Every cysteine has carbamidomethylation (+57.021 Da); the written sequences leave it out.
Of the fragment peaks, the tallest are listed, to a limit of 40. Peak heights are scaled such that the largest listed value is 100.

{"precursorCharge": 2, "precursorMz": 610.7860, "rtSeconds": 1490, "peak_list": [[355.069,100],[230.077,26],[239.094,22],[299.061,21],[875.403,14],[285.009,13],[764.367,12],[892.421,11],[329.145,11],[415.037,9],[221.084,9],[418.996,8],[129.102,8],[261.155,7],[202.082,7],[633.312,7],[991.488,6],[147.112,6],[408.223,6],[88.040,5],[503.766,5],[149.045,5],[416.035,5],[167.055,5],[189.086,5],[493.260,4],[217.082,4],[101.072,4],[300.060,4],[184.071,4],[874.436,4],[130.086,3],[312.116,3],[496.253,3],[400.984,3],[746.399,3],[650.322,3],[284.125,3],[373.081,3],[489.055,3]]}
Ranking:
#1 NDVQNNQFNK (prob. 99%)
PTMs: none
Formula: C50H77N17O19
Calculated monoisotopic mass: 1219.5582 Da
Precursor error: -0.6 ppm
Backbone bonds with an ion: 7 of 9
From protein: Translation initiation factor IF-2 (infB, A0ABM5LWF1)
Observed mass: 1219.557 Da
Stretches of unproven order: N1-D2, N6-Q7
Identified fragments:
147.112  y1
261.155  y2
408.223  y3
650.322  y5
764.367  y6
892.421  y7
991.488  y8
496.253  y8^2
230.077  b2
329.145  b3
129.102  y1-18
130.086  y1-17
875.403  y7-17
312.116  b3-17
202.082  a2
88.040  imm. D
101.072  imm. Q

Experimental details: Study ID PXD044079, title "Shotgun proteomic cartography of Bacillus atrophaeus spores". Source species: Bacillus atrophaeus ATCC 9372. The sample: strain: ATCC 9372; material: spores; extract: SDS-PAGE single band, trypsin digest. Digestion protease: trypsin. Spectra from Q Exactive HF.